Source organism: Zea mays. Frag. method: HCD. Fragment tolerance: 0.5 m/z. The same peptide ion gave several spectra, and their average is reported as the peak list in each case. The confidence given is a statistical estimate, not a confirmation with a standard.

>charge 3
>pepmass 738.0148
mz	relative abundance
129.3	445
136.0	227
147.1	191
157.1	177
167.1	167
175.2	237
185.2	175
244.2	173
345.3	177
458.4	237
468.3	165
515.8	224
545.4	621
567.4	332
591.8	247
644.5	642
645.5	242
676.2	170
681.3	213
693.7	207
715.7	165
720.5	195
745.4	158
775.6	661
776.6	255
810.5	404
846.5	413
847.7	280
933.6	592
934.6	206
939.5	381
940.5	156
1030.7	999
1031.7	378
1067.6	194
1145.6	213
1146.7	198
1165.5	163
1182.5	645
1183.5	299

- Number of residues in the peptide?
  It contains 20 residues.

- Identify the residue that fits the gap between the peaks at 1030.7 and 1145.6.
  Observed difference: 114.9. Matching residue: aspartate (D). Residue mass: 115.0.

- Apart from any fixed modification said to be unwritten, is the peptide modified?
  No, nothing to report.

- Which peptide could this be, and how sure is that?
  SQDHVNEEQDPSAMVSLGLR
Estimated confidence: confident, 99%
Close rivals: none

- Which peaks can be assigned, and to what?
  y1	175.2
y3	345.3
y4	458.4
b4	468.3
y10^2+	515.8
y5	545.4
b5	567.4
b10^2+	591.8
y6	644.5
y6 isotope	645.5
b6	681.3
y7	775.6
y7 isotope	776.6
b7	810.5
y8	846.5
y8 isotope	847.7
y9	933.6
b8	939.5
b8 isotope	940.5
y10	1030.7
y10 isotope	1031.7
b9	1067.6
y11	1145.6
b10-17	1165.5
b10	1182.5
b10 isotope	1183.5

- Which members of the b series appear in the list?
  b4, b5, b6, b7, b8, b9 and b10.